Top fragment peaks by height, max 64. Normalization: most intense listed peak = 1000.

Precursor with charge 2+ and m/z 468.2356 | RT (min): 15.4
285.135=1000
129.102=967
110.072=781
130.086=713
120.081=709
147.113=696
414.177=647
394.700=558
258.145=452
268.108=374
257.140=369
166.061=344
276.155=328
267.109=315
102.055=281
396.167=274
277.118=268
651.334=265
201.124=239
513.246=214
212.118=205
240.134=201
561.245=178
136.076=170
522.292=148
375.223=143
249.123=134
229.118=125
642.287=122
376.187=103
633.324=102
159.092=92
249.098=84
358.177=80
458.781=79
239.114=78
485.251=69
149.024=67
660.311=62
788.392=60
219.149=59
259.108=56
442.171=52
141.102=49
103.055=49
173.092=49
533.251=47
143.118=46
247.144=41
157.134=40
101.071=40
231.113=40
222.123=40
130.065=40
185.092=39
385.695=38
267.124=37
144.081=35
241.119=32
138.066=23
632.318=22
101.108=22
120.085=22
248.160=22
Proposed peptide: FHEFVEK
Match probability: 99%
Modified residues: none
Formula: C45H62N10O12
Precursor error: +1.9 ppm
Backbone bonds with an ion: 6 of 6
Protein's organism: Mus musculus
Neutral mass: 934.457 Da
Residues whose order the peaks leave open: none
Peaks accounted for:
* 147.113 = y1
* 276.155 = y2
* 375.223 = y3
* 522.292 = y4
* 651.334 = y5
* 788.392 = y6
* 394.700 = y6^2
* 285.135 = b2
* 414.177 = b3
* 561.245 = b4
* 660.311 = b5
* 129.102 = y1-H2O
* 130.086 = y1-NH3
* 258.145 = y2-H2O
* 633.324 = y5-H2O
* 385.695 = y6-H2O^2
* 267.124 = b2-H2O
* 396.167 = b3-H2O
* 257.140 = a2
* 533.251 = a4
* 632.318 = a5
* 201.124 = int(VE-CO)
* 219.149 = int(FV-CO)
* 229.118 = int(VE)
* 239.114 = int(HE-CO)
* 247.144 = int(FV)
* 249.098 = int(HE-H2O)
* 249.123 = int(EF-CO)
* 259.108 = int(EF-H2O)
* 267.109 = int(HE)
* 277.118 = int(EF)
* 358.177 = int(EFV-H2O)
* 376.187 = int(EFV)
* 513.246 = int(HEFV)
* 101.108 = K immonium
* 102.055 = E immonium
* 110.072 = H immonium
* 120.081 = F immonium

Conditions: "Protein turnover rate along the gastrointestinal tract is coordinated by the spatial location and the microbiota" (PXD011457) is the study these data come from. Derived from Mus musculus. Digest: trypsin. Frag. method: HCD.